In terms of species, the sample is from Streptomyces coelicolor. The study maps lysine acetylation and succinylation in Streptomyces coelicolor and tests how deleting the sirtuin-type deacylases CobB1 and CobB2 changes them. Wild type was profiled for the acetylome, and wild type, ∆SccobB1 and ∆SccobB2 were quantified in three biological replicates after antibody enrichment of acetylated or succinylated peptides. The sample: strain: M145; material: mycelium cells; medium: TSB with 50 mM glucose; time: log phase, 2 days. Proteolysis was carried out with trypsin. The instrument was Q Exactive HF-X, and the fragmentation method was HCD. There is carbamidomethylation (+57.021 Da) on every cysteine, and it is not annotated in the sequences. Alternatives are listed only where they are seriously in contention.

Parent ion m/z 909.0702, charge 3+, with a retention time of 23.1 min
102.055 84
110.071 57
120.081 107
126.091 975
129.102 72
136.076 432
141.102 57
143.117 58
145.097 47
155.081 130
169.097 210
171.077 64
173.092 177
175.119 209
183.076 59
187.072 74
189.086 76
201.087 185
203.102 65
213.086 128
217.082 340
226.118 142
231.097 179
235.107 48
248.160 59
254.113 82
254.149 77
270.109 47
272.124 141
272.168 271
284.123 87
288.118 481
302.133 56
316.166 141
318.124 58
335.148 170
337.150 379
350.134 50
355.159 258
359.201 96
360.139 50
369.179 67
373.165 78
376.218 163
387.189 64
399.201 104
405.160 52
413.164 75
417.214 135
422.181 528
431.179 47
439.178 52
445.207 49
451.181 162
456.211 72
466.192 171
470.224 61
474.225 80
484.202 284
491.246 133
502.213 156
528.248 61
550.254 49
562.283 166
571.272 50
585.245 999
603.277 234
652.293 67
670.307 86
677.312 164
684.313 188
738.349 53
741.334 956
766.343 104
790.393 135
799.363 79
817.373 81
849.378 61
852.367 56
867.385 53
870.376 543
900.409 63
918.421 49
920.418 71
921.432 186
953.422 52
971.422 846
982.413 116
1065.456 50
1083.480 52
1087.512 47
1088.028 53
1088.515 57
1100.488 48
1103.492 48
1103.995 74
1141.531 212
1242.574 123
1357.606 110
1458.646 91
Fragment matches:
y4 585.245
Imm-K(ac)-17 126.091
y6 741.334
y8 971.422
y7 870.376
y3 422.181
int(TGE) 288.118
Imm-Y 136.076
int(TD) 217.082
b5-18 484.202
b4-18 355.159
int(PAFTGE) 603.277
y9 1141.531
int(PA) 169.097
y1 175.119
y5 684.313
b2 201.087
int(TE) 231.097
a2 173.092
y2 335.148
int(TGEY) 451.181
b5 502.213
b3 272.124
int(PAF) 316.166
int(PAFT) 417.214
int(TE-18) 213.086
y10 1242.574
y11 1357.606
Imm-F 120.081
y12 1458.646
y4-18^2 284.123
b7 670.307
a1 102.055
b3-18 254.113
b8 817.373
b8-18 799.363
int(TD-28) 189.086
int(GE) 187.072
y19-18^2 iso1 1103.995
int(DTK[+42.0106]-18) 369.179
b7-18 652.293
int(TE-28) 203.102
int(DTK[+42.0106]) 387.189
b9-18 900.409
b2-18 183.076
Imm-K(ac) 143.117
y2-17 318.124
int(PA-28) 141.102
int(ATE) 302.133
y7-18 852.367
y8-18 953.422
y9^2 571.272
int(GEY) 350.134
int(EPAF) 445.207
b9 918.421
y19-18^2 1103.492
int(TGE-18) 270.109
Sequence: EAATEPAFTGEYTDTK[+42.0106]TEGVYSCR, 99%
PTMs: acetylation on K16 | Molecular formula: C116H173N29O45S | Mass error: +1.0 ppm | Bond coverage: 18 of 23 | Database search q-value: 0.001 | From protein: peptide-methionine (R)-S-oxide reductase (SCO6061, Q9X828) | Residues: 26-49 | Protein's organism: Streptomyces coelicolor | Neutral mass: 2724.189 Da | Residues the ladder does not order: E1-A2, T4-E5, P6-A7, G10-Y12